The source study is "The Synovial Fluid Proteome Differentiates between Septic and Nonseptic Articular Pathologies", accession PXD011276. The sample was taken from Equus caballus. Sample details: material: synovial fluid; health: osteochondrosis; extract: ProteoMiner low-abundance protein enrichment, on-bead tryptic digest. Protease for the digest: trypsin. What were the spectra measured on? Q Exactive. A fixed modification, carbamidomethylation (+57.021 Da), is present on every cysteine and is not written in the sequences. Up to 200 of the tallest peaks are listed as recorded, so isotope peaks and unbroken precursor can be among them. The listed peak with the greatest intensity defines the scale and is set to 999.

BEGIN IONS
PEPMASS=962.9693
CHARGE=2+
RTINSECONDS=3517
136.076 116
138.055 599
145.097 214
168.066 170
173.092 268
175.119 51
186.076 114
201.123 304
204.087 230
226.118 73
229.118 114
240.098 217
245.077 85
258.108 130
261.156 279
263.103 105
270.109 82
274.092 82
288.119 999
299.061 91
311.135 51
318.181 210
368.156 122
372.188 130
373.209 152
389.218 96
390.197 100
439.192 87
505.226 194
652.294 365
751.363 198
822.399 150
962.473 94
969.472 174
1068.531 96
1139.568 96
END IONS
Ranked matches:
1) TADIEQQAVFAVFDENK - 0.99
Formula: C85H129N21O30 | Share of listed intensity explained: 69% | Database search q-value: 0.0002 | Species: Equus caballus | Measured neutral mass: 1923.924 Da | Stretches of unproven order: T1-A2, I4-Q7, N16-K17
Peak assignments: 261.156 y(2), 390.197 y(3), 505.226 y(4), 652.294 y(5), 751.363 y(6), 822.399 y(7), 969.472 y(8), 1068.531 y(9), 1139.568 y(10), 173.092 b(2), 288.119 b(3), 372.188 y(3)-H2O, 270.109 b(3)-H2O, 145.097 a(2), 201.123 DI-CO internal, 229.118 DI internal, 240.098 EQ-H2O internal, 245.077 DE internal, 258.108 EQ internal, 263.103 FD internal, 318.181 AVF internal, 389.218 AVFA internal